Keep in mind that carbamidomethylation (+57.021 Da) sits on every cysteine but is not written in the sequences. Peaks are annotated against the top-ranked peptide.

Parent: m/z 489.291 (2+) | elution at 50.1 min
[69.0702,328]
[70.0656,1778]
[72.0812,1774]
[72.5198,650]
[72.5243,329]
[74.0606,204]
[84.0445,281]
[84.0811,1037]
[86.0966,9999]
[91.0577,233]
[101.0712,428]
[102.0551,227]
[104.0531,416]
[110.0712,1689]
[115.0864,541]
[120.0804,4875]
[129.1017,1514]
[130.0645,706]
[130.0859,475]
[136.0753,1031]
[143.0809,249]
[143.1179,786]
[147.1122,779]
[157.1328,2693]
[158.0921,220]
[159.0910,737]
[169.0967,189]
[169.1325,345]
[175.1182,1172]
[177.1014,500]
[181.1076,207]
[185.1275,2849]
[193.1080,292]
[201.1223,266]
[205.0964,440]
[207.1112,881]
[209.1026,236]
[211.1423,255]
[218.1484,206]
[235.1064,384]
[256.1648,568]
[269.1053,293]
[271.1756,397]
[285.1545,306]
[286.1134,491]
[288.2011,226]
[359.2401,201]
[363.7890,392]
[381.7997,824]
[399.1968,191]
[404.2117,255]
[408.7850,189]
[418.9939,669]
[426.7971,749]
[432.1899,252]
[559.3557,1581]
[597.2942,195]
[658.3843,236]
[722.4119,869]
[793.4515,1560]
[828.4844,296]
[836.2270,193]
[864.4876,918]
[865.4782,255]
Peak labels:
| m/z | ion |
|---|---|
| 86.0966 | immonium L/I |
| 115.0864 | internal AA-CO |
| 136.0753 | immonium Y |
| 143.0809 | internal AA |
| 157.1328 | a2 |
| 158.0921 | y1-NH3 |
| 175.1182 | y1 |
| 185.1275 | b2 |
| 201.1223 | internal SL |
| 207.1112 | internal AY-CO |
| 235.1064 | internal AY |
| 256.1648 | b3 |
| 271.1756 | y2-NH3 |
| 288.2011 | y2 |
| 559.3557 | y5 |
| 722.4119 | y6 |
| 793.4515 | y7 |
| 864.4876 | y8 |
Top hit: LAAYASLIR
Assignment confidence: very high, 99%
Modifications: none; Chemical formula: C45H76N12O12; Theoretical neutral mass: 976.5706 Da; Bond coverage: 6 of 8; Protein's organism: Nitrospira moscoviensis; Precursor neutral mass: 976.567 Da

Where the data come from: In terms of species, the sample is from Nitrospira moscoviensis. Sample conditions: run type: fraction series; strain: M-1; genome: NZ_CP011801.1; material: cells; medium: NOB mineral salts medium with nitrite; setting: membrane bioreactor, steady state; extract: soluble protein fraction, high pH reversed-phase fractionated; fraction: high pH fraction 6. The peptides come from proteins digested with trypsin. Acquisition was done on Q Exactive.